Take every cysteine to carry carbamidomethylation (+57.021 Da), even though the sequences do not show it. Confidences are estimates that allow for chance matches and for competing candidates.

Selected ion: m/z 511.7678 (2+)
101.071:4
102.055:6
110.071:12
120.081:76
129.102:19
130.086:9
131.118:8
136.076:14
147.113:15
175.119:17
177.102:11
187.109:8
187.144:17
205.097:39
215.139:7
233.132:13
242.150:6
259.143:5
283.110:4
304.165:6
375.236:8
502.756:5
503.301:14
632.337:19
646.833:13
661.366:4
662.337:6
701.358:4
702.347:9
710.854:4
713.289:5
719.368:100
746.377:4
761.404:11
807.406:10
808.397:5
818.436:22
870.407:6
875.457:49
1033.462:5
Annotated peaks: 175.119 y1+ +R | 375.236 y3+ +TV | 632.337 y5+ +EQ | 719.368 y6+ +S | 818.436 y7+ +V | 875.457 y8+ +G | 205.097 b2+ +FG | 304.165 b3+ +V | 701.358 y6-H2O+ | 702.347 y6-NH3+ | 177.102 a2+ | 502.756 prec-H2O++ | 187.109 int(VS) | 101.071 imm(Q) | 102.055 imm(E) | 120.081 imm(F)
ID: FGVSEQTVR (confidence 0.99)
Modifications: none; Mass error: +1.7 ppm; Matched intensity: 64%; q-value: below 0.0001

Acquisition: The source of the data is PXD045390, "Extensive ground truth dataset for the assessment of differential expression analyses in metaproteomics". The protease here was trypsin. Mass spectrometer Orbitrap Exploris 480, fragmentation HCD.